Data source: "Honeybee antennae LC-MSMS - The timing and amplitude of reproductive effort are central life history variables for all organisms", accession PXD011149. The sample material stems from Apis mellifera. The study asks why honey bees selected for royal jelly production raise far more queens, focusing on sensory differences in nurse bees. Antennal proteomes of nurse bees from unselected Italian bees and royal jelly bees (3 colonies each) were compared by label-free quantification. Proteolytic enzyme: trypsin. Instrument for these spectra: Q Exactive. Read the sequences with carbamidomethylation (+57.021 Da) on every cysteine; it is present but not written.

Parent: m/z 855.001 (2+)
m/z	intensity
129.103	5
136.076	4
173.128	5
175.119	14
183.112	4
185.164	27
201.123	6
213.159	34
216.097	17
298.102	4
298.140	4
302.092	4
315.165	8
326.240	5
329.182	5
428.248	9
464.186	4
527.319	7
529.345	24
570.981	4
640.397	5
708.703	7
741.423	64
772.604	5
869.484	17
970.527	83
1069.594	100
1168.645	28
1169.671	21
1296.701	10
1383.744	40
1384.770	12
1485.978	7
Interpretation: VIISQVVTQPDLIQR
Match probability: 99%
Also possible: none in contention
Mods: none; Matched intensity: 78%; Bond coverage: 8 of 14; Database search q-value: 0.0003; Protein: Protein transport protein Sec31A (LOC409968, A0A7M7GQS4); Protein positions: 413-427
Peak assignments:
129.103	5	?
136.076	4	?
173.128	5	int. IS-28
175.119	14	y(1)
183.112	4	int. IS-18
185.164	27	a(2)
201.123	6	int. IS
213.159	34	b(2)
216.097	17	int. SQ
298.102	4	?
298.140	4	?
302.092	4	?
315.165	8	int. SQV
326.240	5	b(3)
329.182	5	int. ISQ
428.248	9	int. ISQV
464.186	4	?
527.319	7	?
529.345	24	y(4)
570.981	4	?
640.397	5	b(6)
708.703	7	?
741.423	64	y(6)
772.604	5	?
869.484	17	y(7)
970.527	83	y(8)
1069.594	100	y(9)
1168.645	28	?
1169.671	21	?
1296.701	10	?
1383.744	40	y(12)
1384.770	12	?
1485.978	7	?